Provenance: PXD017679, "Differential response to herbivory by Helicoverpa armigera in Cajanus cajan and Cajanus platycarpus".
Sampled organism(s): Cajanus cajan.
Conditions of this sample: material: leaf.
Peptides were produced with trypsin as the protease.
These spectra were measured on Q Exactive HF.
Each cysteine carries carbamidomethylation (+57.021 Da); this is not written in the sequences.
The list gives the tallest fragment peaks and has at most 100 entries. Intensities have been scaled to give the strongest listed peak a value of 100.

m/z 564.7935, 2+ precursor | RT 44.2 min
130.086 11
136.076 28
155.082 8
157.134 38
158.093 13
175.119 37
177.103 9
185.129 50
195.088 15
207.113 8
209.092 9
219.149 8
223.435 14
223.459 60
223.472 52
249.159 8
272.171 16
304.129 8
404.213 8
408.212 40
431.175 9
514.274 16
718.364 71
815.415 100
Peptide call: LAEPGFQNPR
Certainty: very strong, 99%
Alternative assignments: none
Theoretical neutral mass: 1127.5724 Da
Mass error: +0.1 ppm
Share of listed intensity explained: 61%
Backbone bonds with an ion: 6 of 9
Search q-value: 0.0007
Source protein: Uncharacterized protein (KK1_023616, A0A151T288)
Annotated peaks: {"815.415": "y7", "718.364": "y6", "185.129": "b2", "408.212": "y7(2+)", "157.134": "a2", "175.119": "y1", "514.274": "y4", "272.171": "y2", "158.093": "y1-NH3", "155.082": "int(PG)"}